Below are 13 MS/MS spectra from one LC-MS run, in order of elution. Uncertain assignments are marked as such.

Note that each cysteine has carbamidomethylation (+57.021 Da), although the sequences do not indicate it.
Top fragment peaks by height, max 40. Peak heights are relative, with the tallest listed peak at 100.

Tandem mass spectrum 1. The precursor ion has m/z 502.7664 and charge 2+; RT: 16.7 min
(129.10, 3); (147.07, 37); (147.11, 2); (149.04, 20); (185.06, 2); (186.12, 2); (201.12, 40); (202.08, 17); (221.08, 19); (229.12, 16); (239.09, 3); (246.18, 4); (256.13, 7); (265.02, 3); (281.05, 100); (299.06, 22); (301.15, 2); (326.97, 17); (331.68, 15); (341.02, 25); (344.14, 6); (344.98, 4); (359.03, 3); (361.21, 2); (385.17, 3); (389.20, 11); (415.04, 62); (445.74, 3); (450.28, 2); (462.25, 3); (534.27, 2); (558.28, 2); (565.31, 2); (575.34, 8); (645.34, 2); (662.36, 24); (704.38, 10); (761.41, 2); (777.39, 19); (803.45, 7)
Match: SNVELTDVK
Probability: 0.90
Modified residues: none
Precursor mass error: -0.3 ppm
Measured neutral mass: 1003.518 Da
Residues the ladder does not order: S1-N2
Matched peaks: {"129.10": "y1-H2O", "147.11": "y1", "185.06": "b2-NH3", "202.08": "b2", "246.18": "y2", "301.15": "b3", "361.21": "y3", "462.25": "y4", "575.34": "y5", "704.38": "y6", "803.45": "y7"}

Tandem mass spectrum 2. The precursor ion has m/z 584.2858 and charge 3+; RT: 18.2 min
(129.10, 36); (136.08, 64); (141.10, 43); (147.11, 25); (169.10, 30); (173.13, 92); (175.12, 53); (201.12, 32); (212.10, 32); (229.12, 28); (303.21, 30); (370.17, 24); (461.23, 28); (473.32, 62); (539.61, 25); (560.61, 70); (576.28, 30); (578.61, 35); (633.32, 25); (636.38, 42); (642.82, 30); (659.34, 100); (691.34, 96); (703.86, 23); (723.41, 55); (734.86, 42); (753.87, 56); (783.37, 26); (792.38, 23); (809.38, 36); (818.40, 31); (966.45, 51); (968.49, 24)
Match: APNSPGM[+15.9949]LDESYGLKR
Probability: 0.99
Modified residues: oxidation on M7
Precursor mass error: -0.0 ppm
Measured neutral mass: 1749.836 Da
Residues the ladder does not order: G6-E10, G13-L14
Matched peaks: {"136.08": "immonium Y", "141.10": "a2", "169.10": "b2", "175.12": "y1", "212.10": "internal PN", "303.21": "y2", "370.17": "b4", "473.32": "y4", "560.61": "y15^3", "578.61": "precursor-NH3^3", "636.38": "y5", "642.82": "y11^2", "659.34": "y12-CH4SO^2", "691.34": "y12^2", "723.41": "y6", "734.86": "y13^2", "783.37": "y14-NH3^2"}

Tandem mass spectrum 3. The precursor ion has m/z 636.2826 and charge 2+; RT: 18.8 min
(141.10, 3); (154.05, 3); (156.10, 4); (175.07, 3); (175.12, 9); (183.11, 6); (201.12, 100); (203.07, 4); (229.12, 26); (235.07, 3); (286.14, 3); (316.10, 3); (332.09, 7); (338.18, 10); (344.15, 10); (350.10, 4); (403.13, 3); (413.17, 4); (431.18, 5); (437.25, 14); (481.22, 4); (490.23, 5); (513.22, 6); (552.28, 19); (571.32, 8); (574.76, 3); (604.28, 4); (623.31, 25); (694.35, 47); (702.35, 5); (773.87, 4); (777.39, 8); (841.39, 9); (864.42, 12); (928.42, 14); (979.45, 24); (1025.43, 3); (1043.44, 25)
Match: DIDSM[+15.9949]AADVYR
Probability: 0.99
Modified residues: oxidation on M5
Precursor mass error: +0.5 ppm
Measured neutral mass: 1270.551 Da
Residues the ladder does not order: D1-I2
Matched peaks: {"175.07": "internal DS-CO", "175.12": "y1", "201.12": "a2", "203.07": "internal DS", "229.12": "b2", "235.07": "internal SM[+15.9949]", "286.14": "internal ADV", "332.09": "internal DSM[+15.9949]-H2O", "338.18": "y2", "344.15": "b3", "350.10": "internal DSM[+15.9949]", "413.17": "b4-H2O", "431.18": "b4", "437.25": "y3", "513.22": "y9-H2O^2", "552.28": "y4", "604.28": "precursor-CH4SO^2", "623.31": "y5", "694.35": "y6", "777.39": "y7-CH4SO", "841.39": "y7", "864.42": "y8-CH4SO", "928.42": "y8", "979.45": "y9-CH4SO", "1025.43": "y9-H2O", "1043.44": "y9"}

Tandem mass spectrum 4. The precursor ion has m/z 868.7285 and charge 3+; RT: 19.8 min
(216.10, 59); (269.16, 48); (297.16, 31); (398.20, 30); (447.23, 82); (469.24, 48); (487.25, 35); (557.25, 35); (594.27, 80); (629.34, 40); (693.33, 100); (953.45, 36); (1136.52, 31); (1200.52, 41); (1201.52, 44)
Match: GGTVTAGTSSQITDGASCM[+15.9949]IVM[+15.9949]SGQR
Probability: 0.90
Modified residues: oxidation on M19 and oxidation on M22
Precursor mass error: +0.4 ppm
Measured neutral mass: 2603.164 Da
Residues the ladder does not order: G1-T3, V4-A6, G7-A16, M19-I20, S23-R26
Matched peaks: {"216.10": "b3", "297.16": "b4-H2O", "398.20": "b5-H2O", "447.23": "y4", "469.24": "b6-H2O", "487.25": "b6", "557.25": "y9^2", "594.27": "y5", "629.34": "y6-CH4SO", "693.33": "y6", "953.45": "y8", "1136.52": "y10-CH4SO", "1200.52": "y10", "1201.52": "y10 M+1"}

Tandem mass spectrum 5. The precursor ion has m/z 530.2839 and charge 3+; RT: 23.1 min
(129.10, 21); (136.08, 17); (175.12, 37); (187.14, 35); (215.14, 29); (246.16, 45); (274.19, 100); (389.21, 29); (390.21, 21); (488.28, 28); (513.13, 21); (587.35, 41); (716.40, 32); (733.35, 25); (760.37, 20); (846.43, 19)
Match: M[+15.9949]ANKELGIEVVDVR
Probability: 0.99
Modified residues: oxidation on M1
Precursor mass error: +0.5 ppm
Measured neutral mass: 1587.830 Da
Residues the ladder does not order: M1-G7
Matched peaks: {"175.12": "y1", "274.19": "y2", "389.21": "y3", "488.28": "y4", "587.35": "y5", "716.40": "y6", "760.37": "b7"}

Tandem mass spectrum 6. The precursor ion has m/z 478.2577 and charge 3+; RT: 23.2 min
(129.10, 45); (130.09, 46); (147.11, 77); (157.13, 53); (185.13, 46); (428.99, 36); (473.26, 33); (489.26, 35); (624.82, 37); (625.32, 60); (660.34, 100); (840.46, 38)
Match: IAVDGHGAYFAAIK
Probability: 0.90
Modified residues: none
Precursor mass error: +0.2 ppm
Measured neutral mass: 1431.751 Da
Residues the ladder does not order: V3-G5, G7-I13
Matched peaks: {"129.10": "y1-H2O", "130.09": "y1-NH3", "147.11": "y1", "157.13": "a2", "185.13": "b2", "489.26": "y9^2", "624.82": "y12^2", "660.34": "y13^2", "840.46": "y8"}

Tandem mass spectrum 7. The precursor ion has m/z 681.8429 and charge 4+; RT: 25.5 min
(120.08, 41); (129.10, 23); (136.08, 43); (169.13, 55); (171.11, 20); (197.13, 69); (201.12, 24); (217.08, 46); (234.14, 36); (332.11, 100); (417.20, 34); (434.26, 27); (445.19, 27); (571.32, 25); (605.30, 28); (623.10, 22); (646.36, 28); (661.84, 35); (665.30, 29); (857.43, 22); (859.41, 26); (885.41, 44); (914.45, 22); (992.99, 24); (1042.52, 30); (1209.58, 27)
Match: TDDLPVVGSQNLYLTGHDEVHSLSK
Probability: 0.45
Could also be: TDDLPVVGSQNLYLTGHDEVHSISK (prob. 0.45)
The sequence fits with Ile and with Leu.
Measured neutral mass: 2723.342 Da
Matched peaks for the first candidate: {"129.10": "y1-H2O", "136.08": "immonium Y", "169.13": "internal PV-CO", "197.13": "internal PV", "201.12": "internal SL", "217.08": "b2", "234.14": "y2", "332.11": "b3", "417.20": "a4", "434.26": "y4", "445.19": "b4", "571.32": "y5", "605.30": "y11^2", "661.84": "y12^2", "914.45": "y8", "992.99": "y18^2", "1042.52": "y19^2", "1209.58": "y11"}

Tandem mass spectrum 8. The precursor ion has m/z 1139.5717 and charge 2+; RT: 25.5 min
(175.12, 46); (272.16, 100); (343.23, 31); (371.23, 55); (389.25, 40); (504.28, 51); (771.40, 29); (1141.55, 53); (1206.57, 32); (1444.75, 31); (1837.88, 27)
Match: TGLVAGSGGASTLNQM[+15.9949]EALDTLR
Probability: 0.90
Modified residues: oxidation on M16
Precursor mass error: +0.8 ppm
Measured neutral mass: 2277.129 Da
Residues the ladder does not order: T1-L3, A5-A10, S11-L13, N14-L19, T21-L22
Matched peaks: {"175.12": "y1", "272.16": "b3", "343.23": "a4", "371.23": "b4", "389.25": "y3", "504.28": "y4", "771.40": "b10", "1206.57": "y10"}

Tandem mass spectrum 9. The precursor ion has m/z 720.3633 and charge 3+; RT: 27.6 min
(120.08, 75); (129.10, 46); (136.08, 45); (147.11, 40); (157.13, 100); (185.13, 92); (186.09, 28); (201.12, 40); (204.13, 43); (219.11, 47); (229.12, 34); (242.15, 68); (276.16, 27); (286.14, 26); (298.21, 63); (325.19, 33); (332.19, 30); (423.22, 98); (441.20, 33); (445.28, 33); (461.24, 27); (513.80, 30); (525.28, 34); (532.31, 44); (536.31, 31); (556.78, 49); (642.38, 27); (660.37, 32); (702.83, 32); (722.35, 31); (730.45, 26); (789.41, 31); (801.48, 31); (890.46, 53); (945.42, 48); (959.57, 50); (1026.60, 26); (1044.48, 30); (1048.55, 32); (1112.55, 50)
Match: ALIQESIYEPFM[+15.9949]AEVM[+15.9949]KK
Probability: 0.90
Modified residues: oxidation on M12 and oxidation on M16
Precursor mass error: -0.4 ppm
Measured neutral mass: 2158.068 Da
Residues the ladder does not order: A1-L2, Q4-I7, Y8-E9, P10-K17
Matched peaks: {"120.08": "immonium F", "129.10": "y1-H2O", "136.08": "immonium Y", "147.11": "y1", "157.13": "a2", "185.13": "b2", "298.21": "b3", "556.78": "y9^2", "702.83": "y11^2", "1048.55": "y9-CH4SO", "1112.55": "y9"}

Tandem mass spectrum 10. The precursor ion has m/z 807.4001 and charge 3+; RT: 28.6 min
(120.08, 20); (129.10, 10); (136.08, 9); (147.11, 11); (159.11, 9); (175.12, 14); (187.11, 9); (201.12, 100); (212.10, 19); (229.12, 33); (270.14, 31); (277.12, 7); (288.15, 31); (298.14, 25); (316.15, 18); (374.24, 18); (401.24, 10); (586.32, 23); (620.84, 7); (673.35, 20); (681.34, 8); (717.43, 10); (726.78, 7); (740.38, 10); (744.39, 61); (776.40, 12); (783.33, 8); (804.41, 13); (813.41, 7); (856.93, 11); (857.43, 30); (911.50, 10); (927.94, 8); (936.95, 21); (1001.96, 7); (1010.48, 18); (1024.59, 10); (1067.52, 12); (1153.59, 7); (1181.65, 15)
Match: SSIIFCSEQGASELGHTASVLAR
Probability: 0.90
Modified residues: only the fixed ones
Precursor mass error: -0.7 ppm
Measured neutral mass: 2419.178 Da
Residues the ladder does not order: S1-I3, S7-A11, S12-E13, G15-H16, T17-A22
Matched peaks: {"120.08": "immonium F", "175.12": "y1", "270.14": "b3-H2O", "288.15": "b3", "401.24": "b4", "620.84": "y12^2", "717.43": "y7", "740.38": "y15-NH3^2", "804.41": "y16-H2O^2", "856.93": "y17^2", "911.50": "y9", "927.94": "y18-H2O^2", "936.95": "y18^2", "1001.96": "y19-NH3^2", "1010.48": "y19^2", "1024.59": "y10"}

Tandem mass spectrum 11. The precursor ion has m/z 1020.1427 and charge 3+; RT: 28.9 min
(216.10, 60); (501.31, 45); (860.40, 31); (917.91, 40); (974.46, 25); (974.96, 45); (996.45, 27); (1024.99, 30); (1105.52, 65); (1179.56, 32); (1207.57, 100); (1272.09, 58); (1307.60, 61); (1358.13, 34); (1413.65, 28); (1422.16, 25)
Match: SQQTAEGFYVLDECELRDTAEDGGIVR
Probability: 0.90
Modified residues: only the fixed ones
Precursor mass error: +2.5 ppm
Measured neutral mass: 3057.406 Da
Residues the ladder does not order: S1-Q2, G7-F8, Y9-V10, E13-D22, G23-R27
Matched peaks: {"216.10": "b2", "501.31": "y5", "860.40": "y15^2", "917.91": "y16^2", "974.46": "y17^2", "974.96": "y17^2 M+1", "1105.52": "y19^2", "1207.57": "y21^2", "1272.09": "y22^2", "1307.60": "y23^2", "1358.13": "y24^2", "1413.65": "y25-NH3^2", "1422.16": "y25^2"}

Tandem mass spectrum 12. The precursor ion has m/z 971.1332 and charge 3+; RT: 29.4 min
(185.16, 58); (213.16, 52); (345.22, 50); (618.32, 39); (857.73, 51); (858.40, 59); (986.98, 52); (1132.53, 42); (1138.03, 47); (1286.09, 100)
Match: VLQPAEDGEGEGFVLTHGVGWDASDIGR
Probability: 0.60
Measured neutral mass: 2910.378 Da
Matched peaks: {"185.16": "a2", "213.16": "b2", "345.22": "y3", "618.32": "y6", "857.73": "y25^3", "986.98": "y19^2", "1132.53": "y11", "1286.09": "y25^2"}

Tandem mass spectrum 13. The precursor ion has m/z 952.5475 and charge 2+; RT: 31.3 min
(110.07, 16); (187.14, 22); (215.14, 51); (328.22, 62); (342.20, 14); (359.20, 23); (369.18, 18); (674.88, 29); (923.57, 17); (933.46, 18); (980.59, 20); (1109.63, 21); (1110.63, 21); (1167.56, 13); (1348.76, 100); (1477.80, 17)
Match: TLLVEPAAEGPGILALSPR
Probability: 0.90
Modified residues: none
Precursor mass error: +1.4 ppm
Measured neutral mass: 1903.080 Da
Residues the ladder does not order: T1-L2, P6-A8, P11-L16, S17-R19
Matched peaks: {"187.14": "a2", "215.14": "b2", "328.22": "b3", "342.20": "internal LVE", "359.20": "y3", "369.18": "internal EPAA", "674.88": "y14^2", "923.57": "y9", "980.59": "y10", "1109.63": "y11", "1110.63": "y11 M+1", "1348.76": "y14", "1477.80": "y15"}

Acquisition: Metaproteomic analysis of biological traces recovered from historical garments to identify proteins from humans, microbes and other organisms. Thirteen textile samples were analysed. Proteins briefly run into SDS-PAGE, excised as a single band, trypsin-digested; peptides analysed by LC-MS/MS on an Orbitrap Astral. Proteolysis was carried out with trypsin. Instrument used: Orbitrap Astral.